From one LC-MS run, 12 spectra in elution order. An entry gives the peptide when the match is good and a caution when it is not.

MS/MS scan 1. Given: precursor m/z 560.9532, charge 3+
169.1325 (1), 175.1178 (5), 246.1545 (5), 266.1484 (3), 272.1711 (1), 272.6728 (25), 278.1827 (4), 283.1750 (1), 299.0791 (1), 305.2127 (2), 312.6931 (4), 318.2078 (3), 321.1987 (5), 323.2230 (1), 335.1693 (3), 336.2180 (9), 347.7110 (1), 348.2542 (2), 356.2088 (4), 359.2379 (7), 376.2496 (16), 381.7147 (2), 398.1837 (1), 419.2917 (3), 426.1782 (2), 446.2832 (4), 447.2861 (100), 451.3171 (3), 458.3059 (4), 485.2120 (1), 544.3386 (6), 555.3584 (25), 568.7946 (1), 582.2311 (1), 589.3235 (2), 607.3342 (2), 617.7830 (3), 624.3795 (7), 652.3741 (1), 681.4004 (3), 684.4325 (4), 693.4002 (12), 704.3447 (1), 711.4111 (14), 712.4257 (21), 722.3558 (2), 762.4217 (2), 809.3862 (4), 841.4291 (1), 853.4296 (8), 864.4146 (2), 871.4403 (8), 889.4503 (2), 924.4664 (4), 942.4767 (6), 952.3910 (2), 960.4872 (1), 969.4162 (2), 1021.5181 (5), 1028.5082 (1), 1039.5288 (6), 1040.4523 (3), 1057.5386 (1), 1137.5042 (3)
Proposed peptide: (+304.21)-AAPPAC(+57.02)SS(+79.97)PVLAR (prob. 99%)
Elemental formula: C63[13C]7H119N18[15N]2O23PS
Intensity explained: 72%
Matched peaks: {"175.1178": "y1", "246.1545": "y2", "359.2379": "y3", "458.3059": "y4", "555.3584": "y5", "278.1827": "y5^2+", "722.3558": "y6", "809.3862": "y7", "969.4162": "y8", "485.2120": "y8^2+", "1040.4523": "y9", "1137.5042": "y10", "617.7830": "y11^2+", "376.2496": "b1", "447.2861": "b2", "544.3386": "b3", "712.4257": "b5", "624.3795": "y6-H3PO4", "704.3447": "y6-H2O", "312.6931": "y6-H3PO4^2+", "711.4111": "y7-H3PO4", "356.2088": "y7-H3PO4^2+", "871.4403": "y8-H3PO4", "952.3910": "y8-NH3", "942.4767": "y9-H3PO4", "1039.5288": "y10-H3PO4", "568.7946": "y11-H3PO4^2+", "1028.5082": "b8-H3PO4", "348.2542": "a1", "419.2917": "a2", "684.4325": "a5", "266.1484": "int(APP)", "426.1782": "int(PPAC(+57.02))", "305.2127": "intact tag"}

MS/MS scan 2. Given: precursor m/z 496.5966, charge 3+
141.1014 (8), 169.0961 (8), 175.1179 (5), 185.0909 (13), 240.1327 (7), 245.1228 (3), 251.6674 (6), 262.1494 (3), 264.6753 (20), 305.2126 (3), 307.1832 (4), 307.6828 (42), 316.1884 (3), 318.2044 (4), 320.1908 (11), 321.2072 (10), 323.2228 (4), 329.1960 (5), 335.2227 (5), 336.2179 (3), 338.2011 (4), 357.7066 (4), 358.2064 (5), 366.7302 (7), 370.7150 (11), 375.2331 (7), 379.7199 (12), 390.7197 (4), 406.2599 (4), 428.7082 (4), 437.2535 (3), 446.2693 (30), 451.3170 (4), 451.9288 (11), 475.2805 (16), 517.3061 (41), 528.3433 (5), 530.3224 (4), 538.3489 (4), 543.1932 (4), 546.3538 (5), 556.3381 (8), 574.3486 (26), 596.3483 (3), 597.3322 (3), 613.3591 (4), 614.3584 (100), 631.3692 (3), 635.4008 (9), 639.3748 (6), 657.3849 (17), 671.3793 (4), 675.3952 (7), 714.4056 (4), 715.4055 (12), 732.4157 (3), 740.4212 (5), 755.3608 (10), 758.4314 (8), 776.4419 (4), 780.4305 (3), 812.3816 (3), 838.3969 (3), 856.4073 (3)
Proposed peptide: (+304.21)-TS(+79.97)VTTPAALSR (prob. 98%)
Elemental formula: C54[13C]7H108N15[15N]2O23P
Intensity explained: 58%
Matched peaks: {"175.1179": "y1", "262.1494": "y2", "375.2331": "y3", "446.2693": "y4", "517.3061": "y5", "614.3584": "y6", "307.6828": "y6^2+", "715.4055": "y7", "358.2064": "y7^2+", "406.2599": "b1", "245.1228": "y2-NH3", "596.3483": "y6-H2O", "597.3322": "y6-NH3", "475.2805": "b2-H3PO4", "574.3486": "b3-H3PO4", "675.3952": "b4-H3PO4", "755.3608": "b4-H2O", "776.4419": "b5-H3PO4", "856.4073": "b5-H2O", "141.1014": "int(PA-CO)", "169.0961": "int(PA)", "240.1327": "int(PAA)", "305.2126": "intact tag"}

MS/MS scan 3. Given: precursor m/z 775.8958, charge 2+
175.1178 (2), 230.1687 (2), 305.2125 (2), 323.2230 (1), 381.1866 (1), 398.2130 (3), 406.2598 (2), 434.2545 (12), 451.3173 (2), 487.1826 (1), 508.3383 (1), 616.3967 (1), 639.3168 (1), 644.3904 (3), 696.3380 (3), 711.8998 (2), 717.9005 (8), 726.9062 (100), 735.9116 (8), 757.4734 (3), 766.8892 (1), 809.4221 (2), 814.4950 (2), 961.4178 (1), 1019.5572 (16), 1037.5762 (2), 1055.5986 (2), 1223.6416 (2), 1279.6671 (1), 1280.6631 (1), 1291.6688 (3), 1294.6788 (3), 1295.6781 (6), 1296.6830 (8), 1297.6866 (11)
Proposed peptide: (+304.21)-EPLLGPGSPGS(+79.97)R (prob. 85%); else (+304.21)-EPLLGPGS(+79.97)PGSR (prob. 10%)
The site of the modification is ambiguous.
Elemental formula: C58[13C]7H109N16[15N]2O23P
Intensity explained: 70%
Matched peaks for the leading candidate: {"175.1178": "y1", "434.2545": "b1", "644.3904": "b3", "757.4734": "b4", "814.4950": "b5", "1055.5986": "b8", "398.2130": "y4-H3PO4", "639.3168": "y7-H3PO4", "696.3380": "y8-H3PO4", "809.4221": "y9-H3PO4", "1019.5572": "y11-H3PO4", "406.2598": "a1", "616.3967": "a3", "726.9062": "p-H3PO4^2+", "766.8892": "p-H2O^2+", "305.2125": "intact tag"}

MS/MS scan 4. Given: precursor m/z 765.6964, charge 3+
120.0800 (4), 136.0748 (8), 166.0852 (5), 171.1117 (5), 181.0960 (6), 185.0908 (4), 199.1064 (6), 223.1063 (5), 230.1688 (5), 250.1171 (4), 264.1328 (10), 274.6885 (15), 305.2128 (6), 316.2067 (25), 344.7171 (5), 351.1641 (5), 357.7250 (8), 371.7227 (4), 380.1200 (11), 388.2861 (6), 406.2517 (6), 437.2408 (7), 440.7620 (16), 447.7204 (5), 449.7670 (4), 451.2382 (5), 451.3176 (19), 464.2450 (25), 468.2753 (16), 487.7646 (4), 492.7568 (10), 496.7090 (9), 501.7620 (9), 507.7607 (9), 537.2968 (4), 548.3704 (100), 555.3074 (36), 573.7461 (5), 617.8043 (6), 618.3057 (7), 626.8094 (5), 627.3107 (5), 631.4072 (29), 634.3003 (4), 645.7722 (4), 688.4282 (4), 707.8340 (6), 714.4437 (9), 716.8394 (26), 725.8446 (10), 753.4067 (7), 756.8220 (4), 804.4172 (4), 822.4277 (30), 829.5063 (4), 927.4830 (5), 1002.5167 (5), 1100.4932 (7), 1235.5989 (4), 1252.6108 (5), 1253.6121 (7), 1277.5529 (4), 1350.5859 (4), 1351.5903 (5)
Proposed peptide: (+304.21)-YSPTS(+79.97)PTYSPTT(+79.97)PK(+304.21) (prob. 95%)
Elemental formula: C85[13C]14H155N17[15N]4O36P2
Intensity explained: 60%
Matched peaks: {"451.3176": "y1", "548.3704": "y2", "274.6885": "y2^2+", "927.4830": "y5", "464.2450": "y5^2+", "507.7607": "y6^2+", "468.2753": "b1", "555.3074": "b2", "753.4067": "b4", "631.4072": "y3-H3PO4", "316.2067": "y3-H3PO4^2+", "829.5063": "y5-H3PO4", "537.2968": "b2-H2O", "822.4277": "b5-H3PO4", "1100.4932": "b7-H2O", "1350.5859": "b9-H2O", "171.1117": "int(PT-CO)", "181.0960": "int(PT-H2O)", "185.0908": "int(SP)", "199.1064": "int(PT)", "380.1200": "int(PTT(+79.97))", "136.0748": "imm Y", "305.2128": "intact tag", "1351.5903": "b9-H2O iso1"}

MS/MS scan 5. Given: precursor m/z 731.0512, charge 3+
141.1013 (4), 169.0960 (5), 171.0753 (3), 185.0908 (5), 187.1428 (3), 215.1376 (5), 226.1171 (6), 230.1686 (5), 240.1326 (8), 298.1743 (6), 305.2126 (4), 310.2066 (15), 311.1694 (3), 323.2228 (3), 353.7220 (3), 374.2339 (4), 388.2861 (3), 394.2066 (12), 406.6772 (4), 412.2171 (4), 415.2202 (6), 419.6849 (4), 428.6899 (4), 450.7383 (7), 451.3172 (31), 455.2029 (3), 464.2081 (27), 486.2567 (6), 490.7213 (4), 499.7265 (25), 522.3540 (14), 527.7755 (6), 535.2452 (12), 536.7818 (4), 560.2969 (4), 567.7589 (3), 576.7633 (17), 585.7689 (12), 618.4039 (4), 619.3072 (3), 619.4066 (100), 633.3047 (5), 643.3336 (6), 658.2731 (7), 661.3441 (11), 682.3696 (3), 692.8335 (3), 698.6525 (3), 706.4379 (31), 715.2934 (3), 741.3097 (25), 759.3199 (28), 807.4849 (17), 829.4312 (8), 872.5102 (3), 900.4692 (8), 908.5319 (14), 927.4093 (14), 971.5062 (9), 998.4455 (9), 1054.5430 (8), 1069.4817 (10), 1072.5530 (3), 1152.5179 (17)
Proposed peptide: (+304.21)-S(+79.97)GETPAAATLTTSPAK(+304.21) (prob. 99%)
Elemental formula: C79[13C]14H158N19[15N]4O34P
Intensity explained: 65%
Matched peaks: {"451.3172": "y1", "522.3540": "y2", "619.4066": "y3", "310.2066": "y3^2+", "706.4379": "y4", "353.7220": "y4^2+", "807.4849": "y5", "908.5319": "y6", "658.2731": "b3", "759.3199": "b4", "927.4093": "b6", "998.4455": "b7", "1069.4817": "b8", "560.2969": "b3-H3PO4", "661.3441": "b4-H3PO4", "741.3097": "b4-H2O", "829.4312": "b6-H3PO4", "900.4692": "b7-H3PO4", "971.5062": "b8-H3PO4", "1072.5530": "b9-H3PO4", "1152.5179": "b9-H2O", "141.1013": "int(PA-CO)", "169.0960": "int(PA)", "185.0908": "int(SP)", "187.1428": "int(TL-CO)", "215.1376": "int(TL)", "240.1326": "int(PAA)", "311.1694": "int(PAAA)", "412.2171": "int(PAAAT)", "305.2126": "intact tag"}

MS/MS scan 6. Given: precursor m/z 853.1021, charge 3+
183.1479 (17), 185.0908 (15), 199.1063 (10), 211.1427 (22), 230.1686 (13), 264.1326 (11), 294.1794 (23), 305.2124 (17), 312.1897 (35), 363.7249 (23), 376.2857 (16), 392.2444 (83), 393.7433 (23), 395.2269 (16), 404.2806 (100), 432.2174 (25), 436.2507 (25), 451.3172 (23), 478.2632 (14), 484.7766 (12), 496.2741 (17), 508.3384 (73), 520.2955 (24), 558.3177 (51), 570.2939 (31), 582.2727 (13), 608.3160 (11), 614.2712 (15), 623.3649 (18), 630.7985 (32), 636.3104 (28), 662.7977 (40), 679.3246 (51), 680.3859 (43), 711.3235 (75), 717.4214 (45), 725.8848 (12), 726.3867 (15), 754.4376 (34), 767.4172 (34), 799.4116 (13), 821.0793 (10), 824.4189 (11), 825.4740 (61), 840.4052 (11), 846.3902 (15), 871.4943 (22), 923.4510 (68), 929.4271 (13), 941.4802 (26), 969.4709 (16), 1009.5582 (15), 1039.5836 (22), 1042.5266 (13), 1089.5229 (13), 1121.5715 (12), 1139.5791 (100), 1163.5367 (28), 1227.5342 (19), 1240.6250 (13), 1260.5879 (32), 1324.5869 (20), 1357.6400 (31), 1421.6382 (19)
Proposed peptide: (+304.21)-SPS(+79.97)PVAPSPLTPTSSSGDGK(+304.21) (prob. 98%)
Elemental formula: C95[13C]14H180N23[15N]4O40P
Intensity explained: 50%
Matched peaks: {"451.3172": "y1", "508.3384": "y2", "623.3649": "y3", "312.1897": "y3^2+", "680.3859": "y4", "767.4172": "y5", "941.4802": "y7", "1042.5266": "y8", "1139.5791": "y9", "570.2939": "y9^2+", "1240.6250": "y10", "725.8848": "y12^2+", "392.2444": "b1", "923.4510": "b6", "1121.5715": "y9-H2O", "558.3177": "b3-H3PO4", "754.4376": "b5-H3PO4", "825.4740": "b6-H3PO4", "1009.5582": "b8-H3PO4", "1089.5229": "b8-H2O", "183.1479": "int(PL-CO)", "185.0908": "int(PS)", "199.1063": "int(TP)", "211.1427": "int(PL)", "395.2269": "int(PSPL)", "496.2741": "int(PSPLT)", "305.2124": "intact tag", "726.3867": "y12^2+ iso1"}

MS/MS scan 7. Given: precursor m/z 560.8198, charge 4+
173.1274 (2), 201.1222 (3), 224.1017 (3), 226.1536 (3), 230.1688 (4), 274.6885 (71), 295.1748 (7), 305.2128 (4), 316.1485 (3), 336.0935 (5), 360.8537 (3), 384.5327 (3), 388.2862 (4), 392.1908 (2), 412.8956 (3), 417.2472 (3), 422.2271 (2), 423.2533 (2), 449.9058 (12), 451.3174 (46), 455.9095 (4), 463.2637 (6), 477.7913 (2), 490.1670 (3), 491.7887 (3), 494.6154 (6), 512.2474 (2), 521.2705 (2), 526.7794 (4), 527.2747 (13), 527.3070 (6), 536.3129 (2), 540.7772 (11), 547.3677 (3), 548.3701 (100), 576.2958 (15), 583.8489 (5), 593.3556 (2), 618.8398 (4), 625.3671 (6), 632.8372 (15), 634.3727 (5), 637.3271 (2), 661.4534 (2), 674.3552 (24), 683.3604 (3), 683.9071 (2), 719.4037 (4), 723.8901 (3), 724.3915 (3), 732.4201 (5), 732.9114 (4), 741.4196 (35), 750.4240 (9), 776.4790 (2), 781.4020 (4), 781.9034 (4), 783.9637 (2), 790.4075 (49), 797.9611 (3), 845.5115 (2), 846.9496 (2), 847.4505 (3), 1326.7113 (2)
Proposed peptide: (+304.21)-TRTS(+79.97)LHALTVDLPK(+304.21) (prob. 70%); else (+304.21)-TRT(+79.97)SLHALTVDLPK(+304.21) (prob. 20%); else (+304.21)-T(+79.97)RTSLHALTVDLPK(+304.21) (prob. 10%)
The site of the modification is ambiguous.
Matched peaks for the leading candidate: {"451.3174": "y1", "548.3701": "y2", "274.6885": "y2^2+", "661.4534": "y3", "776.4790": "y4", "540.7772": "b6^2+", "360.8537": "b6^3+", "576.2958": "b7^2+", "384.5327": "b7^3+", "632.8372": "b8^2+", "422.2271": "b8^3+", "683.3604": "b9^2+", "455.9095": "b9^3+", "790.4075": "b11^2+", "527.2747": "b11^3+", "846.9496": "b12^2+", "845.5115": "b5-H3PO4", "491.7887": "b6-H3PO4^2+", "527.3070": "b7-H3PO4^2+", "583.8489": "b8-H3PO4^2+", "634.3727": "b9-H3PO4^2+", "674.3552": "b9-H2O^2+", "683.9071": "b10-H3PO4^2+", "723.8901": "b10-H2O^2+", "741.4196": "b11-H3PO4^2+", "781.4020": "b11-H2O^2+", "797.9611": "b12-H3PO4^2+", "173.1274": "int(TV-CO)", "201.1222": "int(TV)", "316.1485": "int(TVD)", "305.2128": "intact tag", "724.3915": "b10-H2O^2+ iso1", "781.9034": "b11-H2O^2+ iso1", "847.4505": "b12^2+ iso1"}

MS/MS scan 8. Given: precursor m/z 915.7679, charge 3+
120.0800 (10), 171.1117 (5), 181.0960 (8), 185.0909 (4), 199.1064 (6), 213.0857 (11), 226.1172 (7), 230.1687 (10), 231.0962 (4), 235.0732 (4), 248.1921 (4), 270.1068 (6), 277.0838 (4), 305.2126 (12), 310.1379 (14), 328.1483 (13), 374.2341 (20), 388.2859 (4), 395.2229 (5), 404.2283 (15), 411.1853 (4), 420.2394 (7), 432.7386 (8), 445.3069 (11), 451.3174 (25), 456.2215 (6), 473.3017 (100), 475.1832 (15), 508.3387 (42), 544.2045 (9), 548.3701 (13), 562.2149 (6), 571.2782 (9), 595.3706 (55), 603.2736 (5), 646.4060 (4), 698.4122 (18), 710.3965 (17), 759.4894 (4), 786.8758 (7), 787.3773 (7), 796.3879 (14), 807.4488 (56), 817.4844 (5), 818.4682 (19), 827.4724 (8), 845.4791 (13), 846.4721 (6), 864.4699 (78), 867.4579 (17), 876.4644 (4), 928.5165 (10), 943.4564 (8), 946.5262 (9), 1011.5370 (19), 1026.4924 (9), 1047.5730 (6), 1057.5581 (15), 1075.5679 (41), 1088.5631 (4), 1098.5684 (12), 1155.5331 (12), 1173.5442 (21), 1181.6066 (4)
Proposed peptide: (+304.21)-S(+79.97)VPQFTEPTEM(+15.99)SFGPDSGK(+304.21) (prob. 98%)
Elemental formula: C105[13C]14H184N23[15N]4O42PS
Intensity explained: 80%
Matched peaks: {"451.3174": "y1", "508.3387": "y2", "595.3706": "y3", "710.3965": "y4", "807.4488": "y5", "404.2283": "y5^2+", "864.4699": "y6", "432.7386": "y6^2+", "1011.5370": "y7", "1098.5684": "y8", "786.8758": "y12^2+", "571.2782": "b2", "796.3879": "b4", "943.4564": "b5", "1173.5442": "b7", "395.2229": "y5-H2O^2+", "1181.6066": "y9-CH4SO", "473.3017": "b2-H3PO4", "698.4122": "b4-H3PO4", "845.4791": "b5-H3PO4", "946.5262": "b6-H3PO4", "1026.4924": "b6-H2O", "1075.5679": "b7-H3PO4", "1155.5331": "b7-H2O", "171.1117": "int(PT-CO)", "181.0960": "int(PT-H2O)", "185.0909": "int(PD-CO)", "199.1064": "int(PT)", "213.0857": "int(PD)", "226.1172": "int(PQ)", "231.0962": "int(TE)", "235.0732": "int(M(+15.99)S)", "270.1068": "int(GPD)", "277.0838": "int(EM(+15.99))", "310.1379": "int(TEP-H2O)", "328.1483": "int(TEP)", "475.1832": "int(PTEM(+15.99))", "562.2149": "int(PTEM(+15.99)S)", "603.2736": "int(PQFTE)", "120.0800": "imm F", "305.2126": "intact tag", "787.3773": "y12^2+ iso1"}

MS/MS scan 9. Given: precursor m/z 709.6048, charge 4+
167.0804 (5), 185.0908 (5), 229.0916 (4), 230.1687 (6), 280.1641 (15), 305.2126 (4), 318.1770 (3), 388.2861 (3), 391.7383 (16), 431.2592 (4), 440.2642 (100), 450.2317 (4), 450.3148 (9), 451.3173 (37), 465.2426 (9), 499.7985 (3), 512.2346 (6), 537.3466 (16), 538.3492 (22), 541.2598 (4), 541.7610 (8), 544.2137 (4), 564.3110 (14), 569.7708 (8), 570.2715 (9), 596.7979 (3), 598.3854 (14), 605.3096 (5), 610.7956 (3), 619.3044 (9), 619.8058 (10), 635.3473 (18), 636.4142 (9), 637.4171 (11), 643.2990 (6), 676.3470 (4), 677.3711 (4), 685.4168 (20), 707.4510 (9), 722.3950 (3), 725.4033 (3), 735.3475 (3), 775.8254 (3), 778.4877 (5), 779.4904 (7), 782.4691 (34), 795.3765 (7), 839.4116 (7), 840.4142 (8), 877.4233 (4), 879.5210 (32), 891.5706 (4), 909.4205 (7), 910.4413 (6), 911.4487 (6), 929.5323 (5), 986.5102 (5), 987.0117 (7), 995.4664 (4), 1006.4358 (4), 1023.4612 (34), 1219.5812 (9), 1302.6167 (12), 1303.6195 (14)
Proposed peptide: (+304.21)-C(+57.02)VAC(+57.02)NNPVT(+79.97)PSLSTAPPSFK(+304.21) (prob. 55%); else (+304.21)-C(+57.02)VAC(+57.02)NNPVTPS(+79.97)LSTAPPSFK(+304.21) (prob. 20%); else (+304.21)-C(+57.02)VAC(+57.02)NNPVTPSLS(+79.97)TAPPSFK(+304.21) (prob. 20%); else (+304.21)-C(+57.02)VAC(+57.02)NNPVTPSLST(+79.97)APPSFK(+304.21) (prob. 5%)
The site of the modification is ambiguous.
Matched peaks for the leading candidate: {"451.3173": "y1", "598.3854": "y2", "685.4168": "y3", "782.4691": "y4", "391.7383": "y4^2+", "879.5210": "y5", "440.2642": "y5^2+", "465.2426": "b1", "564.3110": "b2", "635.3473": "b3", "795.3765": "b4", "909.4205": "b5", "1023.4612": "b6", "1219.5812": "b8", "431.2592": "y5-H2O^2+", "1006.4358": "b6-NH3", "1302.6167": "b9-H3PO4", "995.4664": "a6", "167.0804": "int(PS-H2O)", "185.0908": "int(PS)", "229.0916": "int(NN)", "305.2126": "intact tag", "1303.6195": "b9-H3PO4 iso1"}

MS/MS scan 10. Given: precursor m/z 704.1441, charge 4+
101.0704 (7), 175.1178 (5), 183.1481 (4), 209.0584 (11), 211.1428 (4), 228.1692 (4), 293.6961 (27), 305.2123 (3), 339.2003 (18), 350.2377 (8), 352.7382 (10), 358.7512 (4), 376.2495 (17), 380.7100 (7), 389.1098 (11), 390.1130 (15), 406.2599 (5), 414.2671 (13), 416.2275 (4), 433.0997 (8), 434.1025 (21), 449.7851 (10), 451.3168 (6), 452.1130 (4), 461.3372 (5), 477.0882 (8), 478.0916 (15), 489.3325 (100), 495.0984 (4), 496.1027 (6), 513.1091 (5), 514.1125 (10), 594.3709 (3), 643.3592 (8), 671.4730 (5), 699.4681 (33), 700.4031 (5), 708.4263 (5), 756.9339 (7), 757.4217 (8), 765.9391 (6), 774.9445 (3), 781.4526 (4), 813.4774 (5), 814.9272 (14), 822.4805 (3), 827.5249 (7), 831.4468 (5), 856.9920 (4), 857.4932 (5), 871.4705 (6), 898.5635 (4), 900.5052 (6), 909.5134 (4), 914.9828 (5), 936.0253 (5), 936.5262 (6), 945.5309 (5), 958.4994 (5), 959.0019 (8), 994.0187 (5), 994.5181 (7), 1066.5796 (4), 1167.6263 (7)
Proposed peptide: (+304.21)-AIPLQASSLDDISLLST(+79.97)PK(+304.21)R (prob. 55%); else (+304.21)-AIPLQASSLDDISLLS(+79.97)TPK(+304.21)R (prob. 25%); else (+304.21)-AIPLQASSLDDIS(+79.97)LLSTPK(+304.21)R (prob. 15%)
The site of the modification is ambiguous.
Matched peaks for the leading candidate: {"175.1178": "y1", "352.7382": "y3^2+", "643.3592": "y8^2+", "757.4217": "y10^2+", "814.9272": "y11^2+", "871.4705": "y12^2+", "914.9828": "y13^2+", "958.4994": "y14^2+", "994.0187": "y15^2+", "376.2495": "b1", "489.3325": "b2", "699.4681": "b4", "827.5249": "b5", "898.5635": "b6", "594.3709": "y8-H3PO4^2+", "708.4263": "y10-H3PO4^2+", "765.9391": "y11-H3PO4^2+", "822.4805": "y12-H3PO4^2+", "909.5134": "y14-H3PO4^2+", "461.3372": "a2", "671.4730": "a4", "183.1481": "int(IP-CO)", "211.1428": "int(IP)", "339.2003": "int(PLQ)", "101.0704": "imm Q", "305.2123": "intact tag", "959.0019": "y14^2+ iso1", "994.5181": "y15^2+ iso1"}

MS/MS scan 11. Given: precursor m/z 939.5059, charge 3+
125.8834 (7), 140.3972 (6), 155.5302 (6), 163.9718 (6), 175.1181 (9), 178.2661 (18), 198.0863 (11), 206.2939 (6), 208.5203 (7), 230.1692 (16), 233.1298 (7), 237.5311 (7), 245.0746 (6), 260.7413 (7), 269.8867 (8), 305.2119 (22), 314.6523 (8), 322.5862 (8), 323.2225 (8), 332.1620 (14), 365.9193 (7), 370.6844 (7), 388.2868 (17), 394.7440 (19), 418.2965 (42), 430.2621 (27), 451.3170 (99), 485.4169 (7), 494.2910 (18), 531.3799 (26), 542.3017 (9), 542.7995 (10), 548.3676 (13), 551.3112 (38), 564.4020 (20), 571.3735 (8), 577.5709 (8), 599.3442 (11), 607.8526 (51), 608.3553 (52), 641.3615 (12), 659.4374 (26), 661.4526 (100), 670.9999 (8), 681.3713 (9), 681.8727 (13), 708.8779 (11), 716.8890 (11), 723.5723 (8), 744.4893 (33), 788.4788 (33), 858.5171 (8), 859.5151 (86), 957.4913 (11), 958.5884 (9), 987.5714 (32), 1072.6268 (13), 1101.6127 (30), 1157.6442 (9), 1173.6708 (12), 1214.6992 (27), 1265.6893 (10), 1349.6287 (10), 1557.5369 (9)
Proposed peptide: (+304.21)-ILQEAQNLM(+15.99)ALTNVDT(+79.97)PLK(+304.21) (prob. 99%)
Elemental formula: C108[13C]14H209N26[15N]4O40PS
Intensity explained: 55%
Matched peaks: {"451.3170": "y1", "564.4020": "y2", "661.4526": "y3", "957.4913": "y5", "418.2965": "b1", "531.3799": "b2", "659.4374": "b3", "788.4788": "b4", "859.5151": "b5", "987.5714": "b6", "1101.6127": "b7", "1214.6992": "b8", "744.4893": "y4-H3PO4", "430.2621": "y5-H3PO4^2+", "958.5884": "y6-H3PO4", "1072.6268": "y7-H3PO4", "1173.6708": "y8-H3PO4", "332.1620": "int(LM(+15.99)A)", "305.2119": "intact tag"}

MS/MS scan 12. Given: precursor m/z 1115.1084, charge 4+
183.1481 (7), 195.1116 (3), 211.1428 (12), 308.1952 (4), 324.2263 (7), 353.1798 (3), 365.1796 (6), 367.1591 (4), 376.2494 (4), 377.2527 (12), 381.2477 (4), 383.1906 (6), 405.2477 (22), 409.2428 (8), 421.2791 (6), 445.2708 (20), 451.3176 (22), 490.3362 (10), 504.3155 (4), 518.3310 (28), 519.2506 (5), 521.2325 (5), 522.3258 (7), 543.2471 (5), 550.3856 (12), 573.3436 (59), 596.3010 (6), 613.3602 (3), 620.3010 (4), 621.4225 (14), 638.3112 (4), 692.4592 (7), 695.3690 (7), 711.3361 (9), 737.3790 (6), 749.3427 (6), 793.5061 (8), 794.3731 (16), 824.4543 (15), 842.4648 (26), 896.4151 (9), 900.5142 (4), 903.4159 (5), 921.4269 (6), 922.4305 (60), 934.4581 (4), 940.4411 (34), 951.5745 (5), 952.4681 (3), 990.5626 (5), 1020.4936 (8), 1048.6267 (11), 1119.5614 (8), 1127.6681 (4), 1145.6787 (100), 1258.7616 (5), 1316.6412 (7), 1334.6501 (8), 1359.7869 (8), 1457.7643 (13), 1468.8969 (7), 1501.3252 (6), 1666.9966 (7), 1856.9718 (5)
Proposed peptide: (+304.21)-AS(+79.97)PATQPPPLLPPSTPGPDATVVGSAPTPLLPPSATAAVK(+304.21) (prob. 90%)
Elemental formula: C187[13C]14H329N44[15N]4O62P
Intensity explained: 77%
Matched peaks: {"451.3176": "y1", "550.3856": "y2", "621.4225": "y3", "692.4592": "y4", "793.5061": "y5", "951.5745": "y7", "1048.6267": "y8", "1145.6787": "y9", "573.3436": "y9^2+", "1258.7616": "y10", "1468.8969": "y12", "1666.9966": "y14", "376.2494": "b1", "543.2471": "b2", "711.3361": "b4", "940.4411": "b6", "1457.7643": "b11", "1127.6681": "y9-H2O", "445.2708": "b2-H3PO4", "613.3602": "b4-H3PO4", "794.3731": "b5-H2O", "842.4648": "b6-H3PO4", "922.4305": "b6-H2O", "1359.7869": "b11-H3PO4", "183.1481": "int(PL-CO)", "195.1116": "int(PP)", "211.1428": "int(PL)", "308.1952": "int(PPL)", "324.2263": "int(PLL)", "353.1798": "int(TPGP)", "367.1591": "int(PGPD)", "383.1906": "int(PPST)", "405.2477": "int(PPPL)", "409.2428": "int(PTPL)", "421.2791": "int(PPLL)", "518.3310": "int(PPPLL)", "522.3258": "int(PTPLL)"}

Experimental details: Protease: trypsin. Fragmented using HCD.